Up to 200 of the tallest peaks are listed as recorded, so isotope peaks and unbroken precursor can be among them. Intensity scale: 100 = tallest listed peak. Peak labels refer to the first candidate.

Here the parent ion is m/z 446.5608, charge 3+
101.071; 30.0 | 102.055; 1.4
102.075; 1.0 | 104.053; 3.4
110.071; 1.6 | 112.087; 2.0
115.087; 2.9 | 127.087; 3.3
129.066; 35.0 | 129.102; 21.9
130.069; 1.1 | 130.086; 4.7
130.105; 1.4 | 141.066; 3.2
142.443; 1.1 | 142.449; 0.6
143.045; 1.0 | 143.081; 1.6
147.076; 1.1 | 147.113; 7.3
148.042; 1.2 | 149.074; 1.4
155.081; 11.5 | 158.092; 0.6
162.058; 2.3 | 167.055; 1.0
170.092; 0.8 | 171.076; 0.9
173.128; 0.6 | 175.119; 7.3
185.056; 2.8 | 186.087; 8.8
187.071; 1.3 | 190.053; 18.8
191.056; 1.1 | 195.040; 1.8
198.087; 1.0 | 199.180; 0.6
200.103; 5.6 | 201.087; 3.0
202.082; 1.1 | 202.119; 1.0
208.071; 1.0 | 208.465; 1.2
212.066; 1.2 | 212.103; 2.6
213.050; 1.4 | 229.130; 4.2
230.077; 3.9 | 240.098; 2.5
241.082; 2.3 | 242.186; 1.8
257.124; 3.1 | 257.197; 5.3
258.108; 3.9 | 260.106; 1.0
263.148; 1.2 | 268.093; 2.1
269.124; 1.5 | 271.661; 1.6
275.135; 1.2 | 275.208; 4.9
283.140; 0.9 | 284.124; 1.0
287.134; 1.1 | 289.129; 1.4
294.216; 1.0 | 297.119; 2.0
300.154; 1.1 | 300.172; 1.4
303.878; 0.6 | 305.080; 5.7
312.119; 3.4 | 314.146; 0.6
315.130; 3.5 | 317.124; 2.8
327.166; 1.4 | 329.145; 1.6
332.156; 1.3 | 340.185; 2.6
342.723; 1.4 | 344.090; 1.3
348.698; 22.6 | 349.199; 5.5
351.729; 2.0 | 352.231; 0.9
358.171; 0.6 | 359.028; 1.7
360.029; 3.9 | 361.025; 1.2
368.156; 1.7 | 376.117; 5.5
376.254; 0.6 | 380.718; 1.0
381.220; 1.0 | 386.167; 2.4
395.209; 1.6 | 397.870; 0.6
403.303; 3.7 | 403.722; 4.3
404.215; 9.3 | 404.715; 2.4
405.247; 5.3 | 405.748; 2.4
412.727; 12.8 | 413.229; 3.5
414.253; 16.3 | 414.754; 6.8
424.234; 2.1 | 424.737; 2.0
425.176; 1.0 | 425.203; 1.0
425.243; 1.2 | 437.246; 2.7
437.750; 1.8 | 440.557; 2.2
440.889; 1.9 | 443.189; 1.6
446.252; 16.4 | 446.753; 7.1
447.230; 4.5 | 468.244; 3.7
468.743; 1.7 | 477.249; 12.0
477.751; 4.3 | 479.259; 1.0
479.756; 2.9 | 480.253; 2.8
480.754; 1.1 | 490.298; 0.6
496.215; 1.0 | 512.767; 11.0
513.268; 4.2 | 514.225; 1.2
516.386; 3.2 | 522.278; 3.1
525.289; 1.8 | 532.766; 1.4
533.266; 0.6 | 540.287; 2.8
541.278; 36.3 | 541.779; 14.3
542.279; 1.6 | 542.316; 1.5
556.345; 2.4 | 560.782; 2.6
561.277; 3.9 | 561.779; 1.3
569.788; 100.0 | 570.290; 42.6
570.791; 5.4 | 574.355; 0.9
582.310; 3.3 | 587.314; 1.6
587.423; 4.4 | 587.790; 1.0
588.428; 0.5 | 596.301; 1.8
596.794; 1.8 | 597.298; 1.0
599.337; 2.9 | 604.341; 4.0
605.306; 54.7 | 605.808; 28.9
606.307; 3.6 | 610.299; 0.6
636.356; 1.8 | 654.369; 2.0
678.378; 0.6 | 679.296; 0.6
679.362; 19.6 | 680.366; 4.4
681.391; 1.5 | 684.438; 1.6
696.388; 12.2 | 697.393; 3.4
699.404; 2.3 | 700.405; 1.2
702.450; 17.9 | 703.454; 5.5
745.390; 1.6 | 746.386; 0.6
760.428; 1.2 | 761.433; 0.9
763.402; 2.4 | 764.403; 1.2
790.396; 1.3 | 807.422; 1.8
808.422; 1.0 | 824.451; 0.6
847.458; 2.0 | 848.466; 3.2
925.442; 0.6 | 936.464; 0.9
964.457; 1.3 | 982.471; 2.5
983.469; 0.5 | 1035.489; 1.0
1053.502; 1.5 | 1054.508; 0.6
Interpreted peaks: 175.119 y1, 542.316 y5, 271.661 y5(2+), 599.337 y6, 300.172 y6(2+), 696.388 y7, 348.698 y7(2+), 824.451 y8, 412.727 y8(2+), 477.249 y9(2+), 512.767 y10(2+), 541.278 y11(2+), 569.788 y12(2+), 605.306 y13(2+), 129.066 b2, 200.103 b3, 257.124 b4, 314.146 b5, 514.225 b7, 158.092 y1-NH3, 525.289 y5-NH3, 263.148 y5-NH3(2+), 582.310 y6-NH3, 679.362 y7-NH3, 340.185 y7-NH3(2+), 807.422 y8-NH3, 404.215 y8-NH3(2+), 936.464 y9-NH3, 468.244 y9-H2O(2+), 532.766 y11-NH3(2+), 560.782 y12-H2O(2+), 561.277 y12-NH3(2+), 596.301 y13-H2O(2+), 596.794 y13-NH3(2+), 496.215 b7-H2O, 101.071 a2, 229.130 a4, 440.557 precursor-H2O(3+), 115.087 int. AA-CO, 127.087 int. PG-CO, 143.081 int. AA, 155.081 int. PG, 186.087 int. AGG, 201.087 int. AE, 212.103 int. GPG, 240.098 int. EQ-H2O, 258.108 int. EQ, 269.124 int. GPGG, 283.140 int. QPG, 315.130 int. GGAE, 329.145 int. AEQ, 386.167 int. GAEQ, 522.278 int. PGPGGR, 102.055 imm E, 112.087 imm R-NH3, 102.075 a2 isotope, 130.069 b2 isotope, 349.199 y7(2+) isotope, 404.715 y8-NH3(2+) isotope, 413.229 y8(2+) isotope, 440.889 precursor-H2O(3+) isotope, 468.743 y9-H2O(2+) isotope, 477.751 y9(2+) isotope, 513.268 y10(2+) isotope, 533.266 y11-NH3(2+) isotope, 541.779 y11(2+) isotope, 542.279 y11(2+) 2nd isotope, 561.779 y12-NH3(2+) isotope, 570.290 y12(2+) isotope, 570.791 y12(2+) 2nd isotope, 597.298 y13-NH3(2+) isotope, 605.808 y13(2+) isotope, 606.307 y13(2+) 2nd isotope, 680.366 y7-NH3 isotope, 697.393 y7 isotope, 808.422 y8-NH3 isotope
Call: GAAGGAEQPGPGGRR (99%)
Mods: none; Chemical formula: C53H88N22O19; Monoisotopic mass: 1336.6596 Da; Precursor mass error: +0.7 ppm; Bond coverage: 10 of 14; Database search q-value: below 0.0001; Protein match: Ethanolamine-phosphate cytidylyltransferase (PCYT2, Q99447); Position in protein: 7-21; Neutral mass: 1336.661 Da

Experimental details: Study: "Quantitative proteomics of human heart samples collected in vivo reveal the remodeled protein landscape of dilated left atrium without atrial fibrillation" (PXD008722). Organism of origin: Homo sapiens. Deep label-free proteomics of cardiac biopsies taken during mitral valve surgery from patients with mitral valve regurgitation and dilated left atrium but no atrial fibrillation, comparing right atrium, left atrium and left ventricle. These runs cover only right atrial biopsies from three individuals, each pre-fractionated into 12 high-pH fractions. The sample: material: right atrium biopsy; clinical group: mitral valve regurgitation; fraction: 6. Protein digestion was performed with trypsin. MS/MS on Q Exactive, fragmentation by HCD.